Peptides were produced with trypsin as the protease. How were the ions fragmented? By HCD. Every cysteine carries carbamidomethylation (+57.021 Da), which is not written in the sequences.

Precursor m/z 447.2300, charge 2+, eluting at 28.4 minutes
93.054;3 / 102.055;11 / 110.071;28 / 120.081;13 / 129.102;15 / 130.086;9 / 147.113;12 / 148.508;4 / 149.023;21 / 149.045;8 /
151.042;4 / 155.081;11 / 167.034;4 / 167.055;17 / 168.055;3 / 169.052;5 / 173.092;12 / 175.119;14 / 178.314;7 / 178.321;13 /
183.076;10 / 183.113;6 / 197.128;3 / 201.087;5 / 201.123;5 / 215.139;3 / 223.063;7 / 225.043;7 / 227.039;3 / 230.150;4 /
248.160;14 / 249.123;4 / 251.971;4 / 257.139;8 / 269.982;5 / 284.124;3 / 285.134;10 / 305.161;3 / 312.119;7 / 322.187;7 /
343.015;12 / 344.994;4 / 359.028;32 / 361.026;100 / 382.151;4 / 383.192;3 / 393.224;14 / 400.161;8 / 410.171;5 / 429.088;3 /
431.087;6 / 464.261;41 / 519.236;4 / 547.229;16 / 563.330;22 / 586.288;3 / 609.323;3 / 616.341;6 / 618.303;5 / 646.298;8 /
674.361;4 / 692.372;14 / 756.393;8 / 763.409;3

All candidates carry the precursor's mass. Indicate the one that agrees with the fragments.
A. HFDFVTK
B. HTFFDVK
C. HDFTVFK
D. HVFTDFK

A, HFDFVTK. Per candidate, the matched b and y ions number 8 for A, 2 for B, 3 for C and 2 for D.

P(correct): 0.95
Annotated peaks: 147.11 y1 +K, 248.16 y2 +T, 609.32 y5 +DFV, 756.39 y6 +F, 285.13 b2 +HF, 400.16 b3 +D, 547.23 b4 +F, 646.30 b5 +V, 129.10 y1-H2O, 130.09 y1-NH3, 230.15 y2-H2O, 382.15 b3-H2O, 257.14 a2, 519.24 a4, 618.30 a5, 410.17 int(FDF), 110.07 imm. H, 120.08 imm. F
Probably co-isolated: EAEVAAFR/2 at m/z 446.73, with 175.12 y1, 201.09 b2, 322.19 y2, 393.22 y3, 464.26 y4, 563.33 y5, 692.37 y6, 763.41 y7